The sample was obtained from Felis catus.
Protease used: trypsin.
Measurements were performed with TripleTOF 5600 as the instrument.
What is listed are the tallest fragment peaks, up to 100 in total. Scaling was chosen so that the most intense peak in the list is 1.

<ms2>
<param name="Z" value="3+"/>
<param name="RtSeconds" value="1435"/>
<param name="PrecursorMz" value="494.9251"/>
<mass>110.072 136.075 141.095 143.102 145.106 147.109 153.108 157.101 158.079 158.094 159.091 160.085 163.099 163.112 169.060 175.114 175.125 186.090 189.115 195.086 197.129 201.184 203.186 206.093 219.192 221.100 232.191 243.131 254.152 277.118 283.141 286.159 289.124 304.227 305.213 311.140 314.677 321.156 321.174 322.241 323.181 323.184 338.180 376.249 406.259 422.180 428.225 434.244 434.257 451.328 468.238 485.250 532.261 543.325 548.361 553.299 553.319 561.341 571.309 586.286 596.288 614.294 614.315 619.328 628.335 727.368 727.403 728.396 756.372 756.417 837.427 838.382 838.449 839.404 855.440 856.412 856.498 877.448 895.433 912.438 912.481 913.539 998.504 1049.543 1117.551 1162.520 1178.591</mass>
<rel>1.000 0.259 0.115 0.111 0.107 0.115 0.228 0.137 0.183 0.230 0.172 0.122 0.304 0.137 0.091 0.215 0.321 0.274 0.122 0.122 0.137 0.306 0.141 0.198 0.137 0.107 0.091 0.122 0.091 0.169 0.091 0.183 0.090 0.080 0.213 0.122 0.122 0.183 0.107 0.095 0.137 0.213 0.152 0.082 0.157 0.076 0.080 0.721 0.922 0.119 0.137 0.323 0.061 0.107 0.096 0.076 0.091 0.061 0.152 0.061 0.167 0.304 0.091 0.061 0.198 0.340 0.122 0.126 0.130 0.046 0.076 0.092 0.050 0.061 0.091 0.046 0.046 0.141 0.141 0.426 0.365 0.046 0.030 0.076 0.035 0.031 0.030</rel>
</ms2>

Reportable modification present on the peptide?
Yes. Modification entry: an iTRAQ 8-plex tag on the N-terminus.

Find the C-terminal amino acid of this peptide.
Arginine (R).

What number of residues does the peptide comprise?
A total of 9 residues.

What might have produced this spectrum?
#1 (itraq8)-EHGQIEFYR (99%)

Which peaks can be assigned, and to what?
imm(H) (110.072), imm(Y) (136.075), y1-17 (158.094), y3^2 (243.131), b2^2 (286.159), whole tag (305.213), b3^2 (314.677), y2-17 (321.156), y2 (338.180), a1 (406.259), y6^2 (428.225), b1 (434.257), y3 (485.250), a2 (543.325), b2-18 (553.299), b2 (571.309), y4-18 (596.288), y4 (614.294), b3 (628.335), y5 (727.368), y6-18 (837.427), y6 (855.440), y7-17 (895.433), b6 (998.504)

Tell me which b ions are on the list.
b1, b2, b3 and b6.

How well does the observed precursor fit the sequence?
By calculation the m/z is 494.9263, which means an error of -2.4 ppm.

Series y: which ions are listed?
y2, y3, y4, y5 and y6.

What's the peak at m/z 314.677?
The ion at m/z 314.677 is b3^2, corresponding to the first 3 residues (EHG), charge 2+.